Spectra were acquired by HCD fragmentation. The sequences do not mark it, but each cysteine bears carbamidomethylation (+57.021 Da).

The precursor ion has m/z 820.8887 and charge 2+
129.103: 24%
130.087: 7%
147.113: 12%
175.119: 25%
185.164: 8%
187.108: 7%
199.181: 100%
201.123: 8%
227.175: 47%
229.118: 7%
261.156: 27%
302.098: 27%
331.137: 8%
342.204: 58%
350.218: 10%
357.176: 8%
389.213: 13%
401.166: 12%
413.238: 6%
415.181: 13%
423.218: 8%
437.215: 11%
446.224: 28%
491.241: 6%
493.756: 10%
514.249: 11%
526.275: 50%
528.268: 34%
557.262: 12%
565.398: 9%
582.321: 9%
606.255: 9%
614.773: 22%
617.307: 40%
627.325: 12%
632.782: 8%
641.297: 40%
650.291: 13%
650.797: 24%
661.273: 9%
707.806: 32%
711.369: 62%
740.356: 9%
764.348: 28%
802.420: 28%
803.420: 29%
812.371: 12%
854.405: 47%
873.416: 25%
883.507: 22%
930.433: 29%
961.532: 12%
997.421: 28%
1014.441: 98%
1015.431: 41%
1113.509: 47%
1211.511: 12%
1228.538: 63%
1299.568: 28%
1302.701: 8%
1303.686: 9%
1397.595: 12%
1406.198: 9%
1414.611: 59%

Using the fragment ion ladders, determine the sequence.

The precursor is at m/z 820.8887, its charge is 2+, and its neutral mass is 1639.763 Da.

The y ions, taken from the C-terminus, build up from water plus a proton (19.018):
y1 147.113: +128.095 = K
y2 261.156: +114.043 = N
y3 389.213: +128.057 = Q
y4 526.275: +137.062 = H
y5 641.297: +115.022 = D
y6 740.356: +99.059 = V
y7 854.405: +114.049 = N
y8 1014.441: +160.036 = C(+57.02)
y9 1113.509: +99.068 = V
y10 1228.538: +115.029 = D
y11 1299.568: +71.030 = A
y12 1414.611: +115.043 = D
End of the y ladder to MH+: 226.16 = tentatively L/I + L/I

b series, read from the N-terminus, beginning at a proton (1.007):
b2 227.175: +226.168 = tentatively L/I + L/I
b3 342.204: +115.029 = D
b4 413.238: +71.034 = A
b5 528.268: +115.030 = D
b6 627.325: +99.057 = V

What the steps support is <226.168>DADVCNVDHQNK; they leave the rest open.

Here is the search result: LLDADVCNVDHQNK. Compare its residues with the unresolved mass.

- LL: calculated 226.168, observed 226.168
The peptide's calculated mass is 1639.762 Da.

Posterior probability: 99%
Explained peaks:
* 147.113 = y1
* 261.156 = y2
* 389.213 = y3
* 526.275 = y4
* 641.297 = y5
* 740.356 = y6
* 854.405 = y7
* 1014.441 = y8
* 1113.509 = y9
* 557.262 = y9(2+)
* 1228.538 = y10
* 614.773 = y10(2+)
* 1299.568 = y11
* 650.291 = y11(2+)
* 1414.611 = y12
* 707.806 = y12(2+)
* 764.348 = y13(2+)
* 227.175 = b2
* 342.204 = b3
* 413.238 = b4
* 528.268 = b5
* 627.325 = b6
* 129.103 = y1-18
* 130.087 = y1-17
* 997.421 = y8-17
* 1211.511 = y10-17
* 606.255 = y10-17(2+)
* 1397.595 = y12-17
* 199.181 = a2
* 812.371 = precursor-17(2+)
* 201.123 = int LD-28
* 229.118 = int LD
* 302.098 = int DAD
* 401.166 = int DADV
* 415.181 = int LDAD